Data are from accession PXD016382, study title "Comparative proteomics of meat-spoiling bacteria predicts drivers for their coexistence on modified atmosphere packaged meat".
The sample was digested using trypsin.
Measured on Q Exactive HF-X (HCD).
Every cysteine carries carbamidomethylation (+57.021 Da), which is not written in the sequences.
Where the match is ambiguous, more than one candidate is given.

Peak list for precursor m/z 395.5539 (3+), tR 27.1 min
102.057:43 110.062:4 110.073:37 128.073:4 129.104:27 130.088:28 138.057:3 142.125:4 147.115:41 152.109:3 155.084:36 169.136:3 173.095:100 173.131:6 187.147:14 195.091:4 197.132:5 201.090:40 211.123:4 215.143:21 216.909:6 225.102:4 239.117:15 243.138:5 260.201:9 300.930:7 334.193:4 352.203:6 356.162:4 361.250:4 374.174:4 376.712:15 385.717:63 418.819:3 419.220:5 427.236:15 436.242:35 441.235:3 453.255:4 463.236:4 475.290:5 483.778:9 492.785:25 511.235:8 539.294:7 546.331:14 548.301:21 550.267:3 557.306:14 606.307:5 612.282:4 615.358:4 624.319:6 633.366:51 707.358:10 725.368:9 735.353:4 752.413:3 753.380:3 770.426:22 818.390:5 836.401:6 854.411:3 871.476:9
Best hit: AELTHSANTLK
Conf.: very strong
Elemental formula: C50H85N15O18
Theoretical neutral mass: 1183.6197 Da
Precursor mass error: +17.0 ppm
Explained intensity: 80%
Bond coverage: 10 of 10
Source protein: L-lactate dehydrogenase (ldhL, A0A2X0QLU9)
Location: 295-305
Protein's organism: Brochothrix thermosphacta
Observed mass: 1183.640 Da
Identified fragments:
y1	147.12
y2	260.20
y3	361.25
y4	475.29
y5	546.33
y6	633.37
y7	770.43
y7 2+	385.72
y8	871.48
y8 2+	436.24
y9 2+	492.79
y10 2+	557.31
b2	201.09
y1-H2O	129.10
y1-NH3	130.09
y6-H2O	615.36
y7-H2O	752.41
y7-H2O 2+	376.71
y8-H2O 2+	427.24
y9-H2O 2+	483.78
y10-H2O 2+	548.30
a2	173.10
int(LT-CO)	187.15
int(LT-H2O)	197.13
int(TH-CO)	211.12
int(LT)	215.14
int(HS)	225.10
int(TH)	239.12
int(EL)	243.14
int(LTH-H2O)	334.19
int(LTH)	352.20
int(SANT)	374.17
imm(E)	102.06
imm(H)	110.07